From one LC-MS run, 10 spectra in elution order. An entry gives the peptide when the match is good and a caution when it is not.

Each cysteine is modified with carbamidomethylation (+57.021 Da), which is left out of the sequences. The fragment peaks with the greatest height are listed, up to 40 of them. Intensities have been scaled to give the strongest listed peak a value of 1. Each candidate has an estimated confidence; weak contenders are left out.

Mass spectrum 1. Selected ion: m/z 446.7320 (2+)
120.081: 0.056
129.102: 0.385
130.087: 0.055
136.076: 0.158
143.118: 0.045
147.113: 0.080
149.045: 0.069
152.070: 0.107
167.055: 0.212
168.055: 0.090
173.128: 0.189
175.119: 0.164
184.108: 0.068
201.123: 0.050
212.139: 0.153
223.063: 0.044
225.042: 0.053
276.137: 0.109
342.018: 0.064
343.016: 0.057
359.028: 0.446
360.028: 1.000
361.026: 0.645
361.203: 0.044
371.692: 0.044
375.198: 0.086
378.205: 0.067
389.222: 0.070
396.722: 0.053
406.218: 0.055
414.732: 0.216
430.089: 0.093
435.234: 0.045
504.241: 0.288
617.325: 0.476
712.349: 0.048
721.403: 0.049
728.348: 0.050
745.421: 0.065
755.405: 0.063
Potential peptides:
  M[Oxidation]KIEAER	very likely
Peak annotations:
175.119	y1 +R
375.198	y3 +AE
504.241	y4 +E
617.325	y5 +I
745.421	y6 +K
276.137	b2 +M[Oxidation]K
389.222	b3 +I
212.139	b2-CH4SO
414.732	prec-CH4SO++

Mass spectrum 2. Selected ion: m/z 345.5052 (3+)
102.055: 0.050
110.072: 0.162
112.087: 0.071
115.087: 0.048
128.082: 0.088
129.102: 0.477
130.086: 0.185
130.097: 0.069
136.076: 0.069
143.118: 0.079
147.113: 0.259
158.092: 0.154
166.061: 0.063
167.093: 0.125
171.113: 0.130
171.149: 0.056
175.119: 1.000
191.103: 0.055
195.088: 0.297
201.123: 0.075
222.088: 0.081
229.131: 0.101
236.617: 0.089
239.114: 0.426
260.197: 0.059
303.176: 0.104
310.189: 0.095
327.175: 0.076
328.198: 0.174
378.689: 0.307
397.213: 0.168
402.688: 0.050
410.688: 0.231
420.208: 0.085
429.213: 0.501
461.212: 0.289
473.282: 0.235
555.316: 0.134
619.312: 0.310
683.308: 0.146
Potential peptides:
  ITHM[Oxidation]EM[Oxidation]IK	very likely
Peak annotations:
147.113	y1 +K
260.197	y2 +I
683.308	y5 +M[Oxidation]EM[Oxidation]
410.688	y6++ +H
461.212	y7++ +T
129.102	y1-H2O
130.086	y1-NH3
619.312	y5-CH4SO
378.689	y6-CH4SO++
429.213	y7-CH4SO++
102.055	imm E
110.072	imm H

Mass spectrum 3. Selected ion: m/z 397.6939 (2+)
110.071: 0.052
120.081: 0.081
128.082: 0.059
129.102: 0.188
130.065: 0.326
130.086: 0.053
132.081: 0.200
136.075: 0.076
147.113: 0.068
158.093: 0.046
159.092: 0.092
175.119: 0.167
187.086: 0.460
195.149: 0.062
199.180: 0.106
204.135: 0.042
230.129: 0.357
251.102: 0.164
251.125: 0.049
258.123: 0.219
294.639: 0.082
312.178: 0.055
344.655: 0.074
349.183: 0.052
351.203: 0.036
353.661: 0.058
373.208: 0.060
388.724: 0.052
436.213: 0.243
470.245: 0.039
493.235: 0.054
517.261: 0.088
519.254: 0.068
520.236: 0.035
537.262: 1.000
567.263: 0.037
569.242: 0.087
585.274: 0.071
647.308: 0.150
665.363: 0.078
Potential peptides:
  AWTSSSR	likely
Peak annotations:
175.119	y1 +R
349.183	y3 +SS
436.213	y4 +S
537.262	y5 +T
258.123	b2 +AW
158.093	y1-NH3
519.254	y5-H2O
520.236	y5-NH3
353.661	y6-NH3++
230.129	a2
159.092	imm W

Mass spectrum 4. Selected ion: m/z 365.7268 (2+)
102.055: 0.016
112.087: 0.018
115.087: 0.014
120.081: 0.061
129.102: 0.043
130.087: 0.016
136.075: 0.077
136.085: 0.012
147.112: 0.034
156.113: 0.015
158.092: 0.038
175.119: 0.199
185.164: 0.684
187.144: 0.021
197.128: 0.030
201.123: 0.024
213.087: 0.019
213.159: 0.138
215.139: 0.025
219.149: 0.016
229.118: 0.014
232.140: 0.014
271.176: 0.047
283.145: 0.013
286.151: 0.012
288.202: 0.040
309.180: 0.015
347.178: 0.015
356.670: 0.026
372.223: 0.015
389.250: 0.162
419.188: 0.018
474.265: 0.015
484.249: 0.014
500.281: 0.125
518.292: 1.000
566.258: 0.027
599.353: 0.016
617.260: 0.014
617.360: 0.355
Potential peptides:
  IVQATAK	toss-up
Peak annotations:
147.112	y1 +K
518.292	y5
617.360	y6 +V
213.159	b2 +IV
129.102	y1-H2O
130.087	y1-NH3
201.123	y2-NH3
372.223	y4-H2O
500.281	y5-H2O
599.353	y6-H2O
185.164	a2

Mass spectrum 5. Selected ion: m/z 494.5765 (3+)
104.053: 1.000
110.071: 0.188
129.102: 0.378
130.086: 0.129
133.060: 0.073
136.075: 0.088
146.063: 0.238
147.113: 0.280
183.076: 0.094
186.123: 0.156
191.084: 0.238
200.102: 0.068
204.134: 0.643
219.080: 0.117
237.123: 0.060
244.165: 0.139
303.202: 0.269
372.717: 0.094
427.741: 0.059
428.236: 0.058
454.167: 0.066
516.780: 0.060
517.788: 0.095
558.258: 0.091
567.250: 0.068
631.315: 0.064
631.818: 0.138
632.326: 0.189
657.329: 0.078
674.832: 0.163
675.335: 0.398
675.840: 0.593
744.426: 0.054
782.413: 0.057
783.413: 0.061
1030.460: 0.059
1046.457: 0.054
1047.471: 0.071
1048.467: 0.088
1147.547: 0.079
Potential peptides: not identified

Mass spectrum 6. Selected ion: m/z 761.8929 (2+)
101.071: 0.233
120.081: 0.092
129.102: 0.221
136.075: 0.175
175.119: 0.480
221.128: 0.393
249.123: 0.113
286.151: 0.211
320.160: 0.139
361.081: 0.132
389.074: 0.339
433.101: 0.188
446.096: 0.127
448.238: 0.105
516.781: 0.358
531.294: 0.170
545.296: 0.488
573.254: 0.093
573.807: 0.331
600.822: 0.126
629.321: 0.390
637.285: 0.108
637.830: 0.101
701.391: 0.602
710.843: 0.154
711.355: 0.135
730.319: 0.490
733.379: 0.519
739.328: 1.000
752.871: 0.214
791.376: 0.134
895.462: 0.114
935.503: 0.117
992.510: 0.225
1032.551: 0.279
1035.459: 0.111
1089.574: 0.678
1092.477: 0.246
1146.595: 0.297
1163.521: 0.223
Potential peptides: not identified

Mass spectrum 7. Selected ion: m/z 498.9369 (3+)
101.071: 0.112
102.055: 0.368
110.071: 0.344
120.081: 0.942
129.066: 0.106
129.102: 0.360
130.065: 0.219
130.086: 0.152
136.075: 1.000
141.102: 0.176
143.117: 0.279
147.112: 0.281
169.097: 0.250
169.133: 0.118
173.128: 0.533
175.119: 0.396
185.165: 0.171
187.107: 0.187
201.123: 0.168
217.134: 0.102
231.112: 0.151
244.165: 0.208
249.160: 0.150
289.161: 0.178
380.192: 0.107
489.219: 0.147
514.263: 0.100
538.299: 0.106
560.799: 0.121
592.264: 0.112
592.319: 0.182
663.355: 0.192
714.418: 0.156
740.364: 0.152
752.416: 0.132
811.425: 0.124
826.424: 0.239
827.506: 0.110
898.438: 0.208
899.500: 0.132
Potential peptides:
  QFVYSLNDGKVPK	likely
Peak annotations:
147.112	y1 +K
244.165	y2 +P
560.799	y10++
129.102	y1-H2O
130.086	y1-NH3
101.071	a1
120.081	imm F
136.075	imm Y

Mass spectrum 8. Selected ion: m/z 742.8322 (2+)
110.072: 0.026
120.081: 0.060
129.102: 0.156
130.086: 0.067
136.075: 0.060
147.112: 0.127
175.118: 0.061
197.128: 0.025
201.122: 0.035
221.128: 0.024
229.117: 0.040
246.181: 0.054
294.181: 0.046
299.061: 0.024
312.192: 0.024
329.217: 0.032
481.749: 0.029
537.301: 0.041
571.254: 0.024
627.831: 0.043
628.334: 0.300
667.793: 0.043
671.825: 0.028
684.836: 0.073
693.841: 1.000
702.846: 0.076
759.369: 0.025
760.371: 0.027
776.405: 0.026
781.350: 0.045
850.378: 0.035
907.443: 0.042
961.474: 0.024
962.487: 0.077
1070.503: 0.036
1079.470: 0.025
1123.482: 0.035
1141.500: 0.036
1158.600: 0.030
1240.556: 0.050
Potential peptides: none found

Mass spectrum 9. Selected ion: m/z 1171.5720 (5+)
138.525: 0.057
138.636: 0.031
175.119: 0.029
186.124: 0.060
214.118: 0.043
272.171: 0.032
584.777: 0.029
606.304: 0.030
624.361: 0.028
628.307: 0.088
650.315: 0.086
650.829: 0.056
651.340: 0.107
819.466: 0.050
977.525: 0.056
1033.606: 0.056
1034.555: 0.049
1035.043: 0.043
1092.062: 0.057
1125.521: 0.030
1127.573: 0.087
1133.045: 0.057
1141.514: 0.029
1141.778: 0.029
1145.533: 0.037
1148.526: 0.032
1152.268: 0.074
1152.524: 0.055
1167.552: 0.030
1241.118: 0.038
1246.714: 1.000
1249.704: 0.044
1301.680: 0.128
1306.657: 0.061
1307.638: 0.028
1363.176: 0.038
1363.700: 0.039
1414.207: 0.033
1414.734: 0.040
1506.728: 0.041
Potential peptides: unidentified

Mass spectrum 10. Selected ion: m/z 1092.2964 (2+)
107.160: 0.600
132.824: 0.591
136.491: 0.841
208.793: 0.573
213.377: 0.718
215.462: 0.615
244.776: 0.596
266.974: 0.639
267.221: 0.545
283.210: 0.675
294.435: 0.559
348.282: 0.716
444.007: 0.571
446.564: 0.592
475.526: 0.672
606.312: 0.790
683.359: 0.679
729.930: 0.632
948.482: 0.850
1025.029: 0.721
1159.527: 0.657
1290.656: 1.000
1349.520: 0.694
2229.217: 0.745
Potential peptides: unidentified

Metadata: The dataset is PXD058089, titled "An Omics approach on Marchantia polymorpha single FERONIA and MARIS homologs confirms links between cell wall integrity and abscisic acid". The sample material stems from Marchantia polymorpha. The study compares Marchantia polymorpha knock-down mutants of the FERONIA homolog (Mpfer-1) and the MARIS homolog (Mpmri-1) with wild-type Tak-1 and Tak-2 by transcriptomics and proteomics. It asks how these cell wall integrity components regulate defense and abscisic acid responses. Recorded for this sample: run type: fraction series; material: thallus with rhizoids; pooled conditions: Tak-1, Tak-2, Mpfer-1, Mpmri-1; extract: strong cation exchange fractionation; fraction: SCX fraction 8. Cleaved with trypsin. Instrument = Q Exactive Plus; fragmentation = HCD.